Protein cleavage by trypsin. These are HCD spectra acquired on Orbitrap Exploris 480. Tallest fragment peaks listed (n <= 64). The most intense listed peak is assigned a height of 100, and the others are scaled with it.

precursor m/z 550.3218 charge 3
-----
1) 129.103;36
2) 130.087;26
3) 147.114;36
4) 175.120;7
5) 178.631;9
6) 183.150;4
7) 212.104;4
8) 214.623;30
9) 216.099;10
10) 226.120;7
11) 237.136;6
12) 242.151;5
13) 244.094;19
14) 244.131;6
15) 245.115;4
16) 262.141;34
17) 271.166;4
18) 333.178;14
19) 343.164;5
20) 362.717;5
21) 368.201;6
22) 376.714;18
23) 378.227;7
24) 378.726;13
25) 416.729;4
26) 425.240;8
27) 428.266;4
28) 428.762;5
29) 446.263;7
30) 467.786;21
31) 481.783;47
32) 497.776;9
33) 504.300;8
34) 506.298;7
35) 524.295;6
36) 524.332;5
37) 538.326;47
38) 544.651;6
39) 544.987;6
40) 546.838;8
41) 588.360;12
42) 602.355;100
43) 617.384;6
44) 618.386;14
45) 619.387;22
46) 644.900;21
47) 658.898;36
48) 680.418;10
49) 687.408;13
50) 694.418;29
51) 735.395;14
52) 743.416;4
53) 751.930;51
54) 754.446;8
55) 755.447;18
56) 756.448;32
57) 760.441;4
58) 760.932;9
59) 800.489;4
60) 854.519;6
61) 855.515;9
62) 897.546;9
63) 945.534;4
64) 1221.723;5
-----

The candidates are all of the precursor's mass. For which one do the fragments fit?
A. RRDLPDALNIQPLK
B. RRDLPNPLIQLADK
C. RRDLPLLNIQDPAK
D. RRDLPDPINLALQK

B
The counts of b and y ions that match are 6 for A, 19 for B, 6 for C and 6 for D.

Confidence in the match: 99%
Peak assignments:
| m/z | ion |
|---|---|
| 147.114 | y1 +K |
| 262.141 | y2 +D |
| 333.178 | y3 +A |
| 446.263 | y4 +L |
| 687.408 | y6 +IQ |
| 800.489 | y7 +L |
| 897.546 | y8 +P |
| 506.298 | y9(2+) +N |
| 1221.723 | y11 +LP |
| 214.623 | b3(2+) +RRD |
| 271.166 | b4(2+) +L |
| 376.714 | b6(2+) +PN |
| 425.240 | b7(2+) +P |
| 481.783 | b8(2+) +L |
| 538.326 | b9(2+) +I |
| 602.355 | b10(2+) +Q |
| 658.898 | b11(2+) +L |
| 694.418 | b12(2+) +A |
| 751.930 | b13(2+) +D |
| 129.103 | y1-H2O |
| 130.087 | y1-NH3 |
| 244.131 | y2-H2O |
| 245.115 | y2-NH3 |
| 524.295 | b4-NH3 |
| 735.395 | b6-NH3 |
| 368.201 | b6-NH3(2+) |
| 416.729 | b7-NH3(2+) |
| 945.534 | b8-NH3 |
| 743.416 | b13-NH3(2+) |
| 544.651 | parent-NH3(3+) |
| 212.104 | int(PN) |
| 242.151 | int(IQ) |
| 544.987 | parent-NH3(3+) iso1 |